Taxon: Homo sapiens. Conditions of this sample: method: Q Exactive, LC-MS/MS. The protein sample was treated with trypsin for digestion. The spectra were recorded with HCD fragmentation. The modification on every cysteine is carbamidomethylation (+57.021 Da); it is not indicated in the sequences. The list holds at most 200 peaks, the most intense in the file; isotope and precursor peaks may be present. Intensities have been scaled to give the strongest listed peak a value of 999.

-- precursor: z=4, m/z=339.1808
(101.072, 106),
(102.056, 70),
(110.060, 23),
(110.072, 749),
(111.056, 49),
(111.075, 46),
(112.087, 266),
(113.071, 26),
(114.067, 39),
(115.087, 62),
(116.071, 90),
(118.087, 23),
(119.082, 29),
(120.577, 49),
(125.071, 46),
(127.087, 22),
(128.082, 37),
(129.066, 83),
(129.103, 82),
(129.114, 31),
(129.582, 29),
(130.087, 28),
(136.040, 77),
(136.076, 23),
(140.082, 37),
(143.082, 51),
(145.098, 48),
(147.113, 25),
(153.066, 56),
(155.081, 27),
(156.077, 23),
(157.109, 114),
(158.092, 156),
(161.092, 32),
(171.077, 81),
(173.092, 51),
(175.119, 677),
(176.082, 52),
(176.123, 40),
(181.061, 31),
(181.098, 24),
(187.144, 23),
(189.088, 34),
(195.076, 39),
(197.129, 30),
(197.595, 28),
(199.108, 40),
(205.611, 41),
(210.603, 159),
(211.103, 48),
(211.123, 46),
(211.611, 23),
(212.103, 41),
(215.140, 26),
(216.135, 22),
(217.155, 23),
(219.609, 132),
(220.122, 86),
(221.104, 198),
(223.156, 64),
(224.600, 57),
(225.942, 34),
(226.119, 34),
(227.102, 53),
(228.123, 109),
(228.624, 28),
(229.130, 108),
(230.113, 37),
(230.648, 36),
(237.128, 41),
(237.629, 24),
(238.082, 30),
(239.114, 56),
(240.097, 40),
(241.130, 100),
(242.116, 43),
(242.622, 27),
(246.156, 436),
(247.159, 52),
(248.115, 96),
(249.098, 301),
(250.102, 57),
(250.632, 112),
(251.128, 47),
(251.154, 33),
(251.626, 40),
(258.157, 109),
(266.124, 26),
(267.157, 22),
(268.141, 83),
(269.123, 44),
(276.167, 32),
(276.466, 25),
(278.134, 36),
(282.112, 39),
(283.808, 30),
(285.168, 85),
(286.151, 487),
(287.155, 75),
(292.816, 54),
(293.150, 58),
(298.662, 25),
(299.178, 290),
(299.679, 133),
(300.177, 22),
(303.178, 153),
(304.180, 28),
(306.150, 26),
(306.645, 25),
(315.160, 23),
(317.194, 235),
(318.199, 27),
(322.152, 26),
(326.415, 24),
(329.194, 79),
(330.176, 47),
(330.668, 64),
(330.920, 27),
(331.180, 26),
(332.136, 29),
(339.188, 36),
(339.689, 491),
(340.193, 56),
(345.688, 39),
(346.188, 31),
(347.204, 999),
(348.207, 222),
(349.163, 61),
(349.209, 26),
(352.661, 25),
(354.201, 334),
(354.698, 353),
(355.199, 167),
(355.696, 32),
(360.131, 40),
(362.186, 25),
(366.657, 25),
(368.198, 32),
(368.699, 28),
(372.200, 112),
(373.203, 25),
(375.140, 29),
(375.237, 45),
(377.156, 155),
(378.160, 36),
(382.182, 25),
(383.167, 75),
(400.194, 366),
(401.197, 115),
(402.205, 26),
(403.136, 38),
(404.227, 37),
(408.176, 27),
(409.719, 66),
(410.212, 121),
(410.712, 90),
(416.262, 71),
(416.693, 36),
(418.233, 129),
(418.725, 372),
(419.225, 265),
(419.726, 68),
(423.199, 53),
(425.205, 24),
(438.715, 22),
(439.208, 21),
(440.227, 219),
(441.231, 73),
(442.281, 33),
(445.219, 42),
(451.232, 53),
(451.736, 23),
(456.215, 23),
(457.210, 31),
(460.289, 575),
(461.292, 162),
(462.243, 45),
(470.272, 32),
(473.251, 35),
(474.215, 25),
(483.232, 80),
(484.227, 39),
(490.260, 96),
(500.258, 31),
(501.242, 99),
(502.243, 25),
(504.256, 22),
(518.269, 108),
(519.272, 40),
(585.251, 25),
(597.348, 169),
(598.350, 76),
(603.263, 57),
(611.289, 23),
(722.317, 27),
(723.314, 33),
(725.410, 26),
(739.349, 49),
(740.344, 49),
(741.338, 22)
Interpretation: RENTQQHITAR
Reliability: 0.99
Formula: C54H92N22O19
Monoisotopic mass: 1352.6909 Da
Intensity explained: 57%
Cleavages seen: 9 of 10
From protein: Cathepsin G (CTSG, P08311)
Neutral mass: 1352.694 Da
What each peak is: 175.119 -> y1 +R, 246.156 -> y2 +A, 347.204 -> y3 +T, 460.289 -> y4 +I, 230.648 -> y4++, 597.348 -> y5 +H, 299.178 -> y5++, 725.410 -> y6 +Q, 286.151 -> b2 +RE, 400.194 -> b3 +N, 501.242 -> b4 +T, 251.128 -> b4++, 504.256 -> b8++, 157.109 -> y1-H2O, 158.092 -> y1-NH3, 229.130 -> y2-NH3, 329.194 -> y3-H2O, 330.176 -> y3-NH3, 442.281 -> y4-H2O, 354.201 -> y6-H2O++, 354.698 -> y6-NH3++, 418.233 -> y7-H2O++, 418.725 -> y7-NH3++, 268.141 -> b2-H2O, 269.123 -> b2-NH3, 382.182 -> b3-H2O, 383.167 -> b3-NH3, 483.232 -> b4-H2O, 242.116 -> b4-H2O++, 611.289 -> b5-H2O, 306.150 -> b5-H2O++, 306.645 -> b5-NH3++, 739.349 -> b6-H2O, 129.114 -> a1, 258.157 -> a2, 372.200 -> a3, 473.251 -> a4, 145.098 -> internal TA-CO, 155.081 -> internal TA-H2O, 173.092 -> internal TA, 187.144 -> internal IT-CO, 197.129 -> internal IT-H2O, 212.103 -> internal TQ-H2O, 215.140 -> internal IT, 230.113 -> internal TQ, 266.124 -> internal QH, 101.072 -> imm. Q, 102.056 -> imm. E, 110.072 -> imm. H, 112.087 -> imm. R-NH3, 111.075 -> imm. H isotope, 176.123 -> y1 isotope, 247.159 -> y2 isotope, 287.155 -> b2 isotope, 299.679 -> y5++ isotope, 300.177 -> y5++ 2nd isotope, 348.207 -> y3 isotope, 349.209 -> y3 2nd isotope, 355.199 -> y6-NH3++ isotope, 373.203 -> a3 isotope, 401.197 -> b3 isotope, 402.205 -> b3 2nd isotope, 419.225 -> y7-NH3++ isotope, 419.726 -> y7-NH3++ 2nd isotope, 461.292 -> y4 isotope, 502.243 -> b4 isotope, 598.350 -> y5 isotope